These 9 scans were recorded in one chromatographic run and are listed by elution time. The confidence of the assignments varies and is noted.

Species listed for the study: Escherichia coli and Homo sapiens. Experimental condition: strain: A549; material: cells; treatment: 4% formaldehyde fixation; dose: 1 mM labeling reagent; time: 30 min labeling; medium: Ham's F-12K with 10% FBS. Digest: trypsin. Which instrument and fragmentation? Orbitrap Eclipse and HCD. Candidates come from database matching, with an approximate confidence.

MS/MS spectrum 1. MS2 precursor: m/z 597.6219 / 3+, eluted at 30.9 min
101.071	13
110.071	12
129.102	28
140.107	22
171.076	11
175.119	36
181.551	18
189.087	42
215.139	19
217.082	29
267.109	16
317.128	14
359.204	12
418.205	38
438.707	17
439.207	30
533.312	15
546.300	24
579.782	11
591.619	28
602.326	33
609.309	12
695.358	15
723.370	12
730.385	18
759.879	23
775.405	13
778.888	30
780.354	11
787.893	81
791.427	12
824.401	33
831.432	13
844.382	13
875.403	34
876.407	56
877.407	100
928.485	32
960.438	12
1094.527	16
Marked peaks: 175.119 [y1 +R], 418.205 [y3 +NE], 602.326 [y4 +K[+56.0262]], 730.385 [y5 +Q], 831.432 [y6 +T], 723.370 [y11^2], 787.893 [y12^2 +E], 217.082 [b2 +SE], 778.888 [y12-H2O^2], 189.087 [a2], 591.619 [prec-H2O^3], 101.071 [immonium Q]
Assignment: SEEERVTETQK[+56.0262]NER (probable, 85%); anything else (outside chance, 15%)
Modifications: propionylation on K11
Precursor error: -0.2 ppm
Explained intensity: 37%

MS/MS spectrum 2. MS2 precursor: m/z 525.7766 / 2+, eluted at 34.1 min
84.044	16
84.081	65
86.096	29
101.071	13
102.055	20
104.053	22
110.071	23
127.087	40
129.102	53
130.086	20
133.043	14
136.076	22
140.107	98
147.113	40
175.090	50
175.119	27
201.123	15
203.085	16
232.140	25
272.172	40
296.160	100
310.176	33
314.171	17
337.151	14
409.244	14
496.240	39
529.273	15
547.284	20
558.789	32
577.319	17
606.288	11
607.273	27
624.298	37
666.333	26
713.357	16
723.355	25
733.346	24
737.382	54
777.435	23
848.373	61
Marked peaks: 147.113 [y1 +K], 310.176 [y2 +Y], 496.240 [y4 +GE], 624.298 [y5 +Q], 737.382 [y6 +I], 314.171 [b2 +EK[+56.0262]], 129.102 [y1-H2O], 130.086 [y1-NH3], 606.288 [y5-H2O], 607.273 [y5-NH3], 296.160 [b2-H2O], 409.244 [b3-H2O], 102.055 [a1], 84.044 [immonium E-H2O], 84.081 [immonium K-NH3], 86.096 [immonium L/I], 101.071 [immonium Q], 136.076 [immonium Y]
Assignment: EK[+56.0262]IQGEYK (probable, 90%)
Modifications: propionylation on K2
Precursor error: -0.6 ppm
Explained intensity: 49%

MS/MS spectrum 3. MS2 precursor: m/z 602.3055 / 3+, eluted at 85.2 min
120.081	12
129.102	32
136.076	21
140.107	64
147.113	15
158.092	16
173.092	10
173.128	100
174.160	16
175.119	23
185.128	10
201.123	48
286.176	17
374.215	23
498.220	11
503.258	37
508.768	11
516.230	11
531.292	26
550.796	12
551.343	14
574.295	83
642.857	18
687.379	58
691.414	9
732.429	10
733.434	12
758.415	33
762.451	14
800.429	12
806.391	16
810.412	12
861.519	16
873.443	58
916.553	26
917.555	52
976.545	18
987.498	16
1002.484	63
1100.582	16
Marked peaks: 175.119 [y1 +R], 987.498 [y7], 1100.582 [y8 +L], 550.796 [y8^2], 642.857 [y9^2 +K[+56.0262]], 810.412 [y12^2 +DGY], 158.092 [a2], 120.081 [immonium F], 136.076 [immonium Y]
Assignment: NADGYK[+56.0262]LDK[+56.0262]QHTFR (uncertain, 40%); anything else (uncertain, 60%)

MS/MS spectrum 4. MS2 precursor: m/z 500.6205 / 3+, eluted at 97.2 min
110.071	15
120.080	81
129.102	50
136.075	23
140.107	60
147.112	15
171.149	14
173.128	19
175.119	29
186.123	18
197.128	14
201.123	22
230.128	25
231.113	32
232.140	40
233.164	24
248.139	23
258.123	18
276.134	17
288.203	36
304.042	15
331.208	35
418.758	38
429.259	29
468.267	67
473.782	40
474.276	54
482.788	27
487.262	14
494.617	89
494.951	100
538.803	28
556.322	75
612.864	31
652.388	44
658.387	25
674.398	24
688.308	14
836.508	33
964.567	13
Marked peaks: 175.119 [y1 +R], 232.140 [y2 +G], 331.208 [y3 +V], 468.267 [y4 +H], 652.388 [y5 +K[+56.0262]], 836.508 [y6 +K[+56.0262]], 418.758 [y6^2], 964.567 [y7 +Q], 482.788 [y7^2], 556.322 [y8^2 +F], 612.864 [y9^2 +L], 276.134 [b2 +QF], 474.276 [y7-NH3^2], 258.123 [b2-H2O], 248.139 [a2], 494.617 [prec-H2O^3], 110.071 [immonium H], 120.080 [immonium F], 494.951 [prec-H2O^3 M+1]
Assignment: QFLFQK[+56.0262]K[+56.0262]HVGR (probable, 90%)
Modifications: propionylation on K6 and propionylation on K7
Precursor error: -0.8 ppm
Explained intensity: 60%

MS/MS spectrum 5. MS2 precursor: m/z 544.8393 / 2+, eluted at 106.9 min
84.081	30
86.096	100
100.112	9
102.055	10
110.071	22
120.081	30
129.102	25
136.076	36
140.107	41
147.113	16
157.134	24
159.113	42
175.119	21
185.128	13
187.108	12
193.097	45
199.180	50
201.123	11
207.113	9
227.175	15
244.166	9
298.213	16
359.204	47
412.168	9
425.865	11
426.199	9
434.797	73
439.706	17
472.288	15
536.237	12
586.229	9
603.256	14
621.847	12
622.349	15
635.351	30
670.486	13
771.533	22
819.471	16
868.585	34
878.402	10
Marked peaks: 147.113 [y1 +K], 670.486 [y5], 771.533 [y6 +T], 868.585 [y7 +P], 434.797 [y7^2], 129.102 [y1-H2O], 193.097 [a2], 84.081 [immonium K-NH3], 86.096 [immonium L/I], 136.076 [immonium Y]
Assignment: GYPTIK[+56.0262]ILK (favoured, 80%); GYPTIK[+56.0262]LLK (outside chance, 10%)

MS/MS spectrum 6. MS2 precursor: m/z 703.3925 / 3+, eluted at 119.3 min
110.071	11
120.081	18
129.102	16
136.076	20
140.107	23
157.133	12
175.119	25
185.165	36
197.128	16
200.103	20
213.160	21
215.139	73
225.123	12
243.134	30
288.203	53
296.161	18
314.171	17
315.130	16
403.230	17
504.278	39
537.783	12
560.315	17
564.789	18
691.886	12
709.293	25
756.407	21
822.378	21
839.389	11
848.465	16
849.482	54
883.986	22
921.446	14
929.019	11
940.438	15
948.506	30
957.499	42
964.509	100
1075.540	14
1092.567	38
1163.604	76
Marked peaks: 175.119 [y1 +R], 957.499 [y8], 691.886 [y12^2], 756.407 [y13^2 +E], 848.465 [y14^2 +K[+56.0262]], 883.986 [y15^2 +A], 948.506 [y16^2 +E], 213.160 [b2 +VL], 185.165 [a2], 296.161 [internal LEA-H2O], 314.171 [internal LEA]
Assignment: VLEAK[+56.0262]ELALQPKDDIVDR (uncertain, 40%); anything else (uncertain, 60%)

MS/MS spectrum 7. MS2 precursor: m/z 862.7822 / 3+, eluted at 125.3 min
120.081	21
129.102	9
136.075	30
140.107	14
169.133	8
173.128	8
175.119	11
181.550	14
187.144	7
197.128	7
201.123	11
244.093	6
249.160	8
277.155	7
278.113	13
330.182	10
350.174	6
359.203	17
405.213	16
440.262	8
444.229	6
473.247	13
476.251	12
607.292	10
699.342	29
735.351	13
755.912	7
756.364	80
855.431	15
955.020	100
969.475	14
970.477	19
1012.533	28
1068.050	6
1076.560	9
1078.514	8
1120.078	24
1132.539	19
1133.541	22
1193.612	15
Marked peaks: 175.119 [y1 +R], 440.262 [y4 +PPA], 755.912 [y13^2], 955.020 [y17^2], 1012.533 [y18^2 +D], 1076.560 [y19^2 +Q], 1120.078 [y20^2 +S], 1193.612 [y21^2 +F], 201.123 [b2 +VT], 1068.050 [y19-NH3^2], 330.182 [b3-H2O], 173.128 [a2], 444.229 [internal VALC[+57.0215]], 120.081 [immonium F]
Assignment: VTFSQDPTTVALC[+57.0215]ISK[+56.0262]EGRPPAR (outside chance, 35%); anything else (favoured, 65%)

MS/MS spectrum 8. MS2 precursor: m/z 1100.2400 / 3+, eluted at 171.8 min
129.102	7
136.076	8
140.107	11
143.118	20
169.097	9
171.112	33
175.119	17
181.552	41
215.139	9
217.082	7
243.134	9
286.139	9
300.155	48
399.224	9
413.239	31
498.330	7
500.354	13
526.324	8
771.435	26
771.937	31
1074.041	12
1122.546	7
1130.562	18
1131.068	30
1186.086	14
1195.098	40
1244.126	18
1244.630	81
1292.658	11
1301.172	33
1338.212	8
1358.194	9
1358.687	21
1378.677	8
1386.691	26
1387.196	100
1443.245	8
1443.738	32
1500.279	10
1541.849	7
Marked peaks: 175.119 [y1 +R], 500.354 [y4 +VIL], 771.937 [y12^2], 1074.041 [y17^2], 1131.068 [y18^2 +N], 1195.098 [y19^2 +Q], 1244.630 [y20^2 +V], 1301.172 [y21^2 +I], 1358.687 [y22^2 +D], 1387.196 [y23^2 +G], 1443.738 [y24^2 +L], 1500.279 [y25^2 +L], 171.112 [b2 +AV], 300.155 [b3 +E], 413.239 [b4 +L], 526.324 [b5 +L], 1122.546 [y18-NH3^2], 1186.086 [y19-H2O^2], 1292.658 [y21-NH3^2], 1378.677 [y23-NH3^2], 143.118 [a2], 498.330 [a5], 215.139 [internal EL-CO], 243.134 [internal EL], 286.139 [internal LGD], 399.224 [internal LLGD]
Assignment: AVELLGDIVQNC[+57.0215]SLEDSQIEK[+57.0215]ERDVILR (outside chance, 30%); anything else (favoured, 70%)

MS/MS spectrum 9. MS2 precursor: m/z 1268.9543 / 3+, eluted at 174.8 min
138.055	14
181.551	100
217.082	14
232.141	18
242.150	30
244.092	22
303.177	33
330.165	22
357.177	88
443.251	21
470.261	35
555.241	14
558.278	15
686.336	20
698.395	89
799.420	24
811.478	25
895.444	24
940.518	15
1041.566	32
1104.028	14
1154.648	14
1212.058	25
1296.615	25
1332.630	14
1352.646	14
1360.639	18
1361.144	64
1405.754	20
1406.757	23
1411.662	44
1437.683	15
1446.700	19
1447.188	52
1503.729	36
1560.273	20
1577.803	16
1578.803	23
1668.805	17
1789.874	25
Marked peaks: none
Assignment: unidentified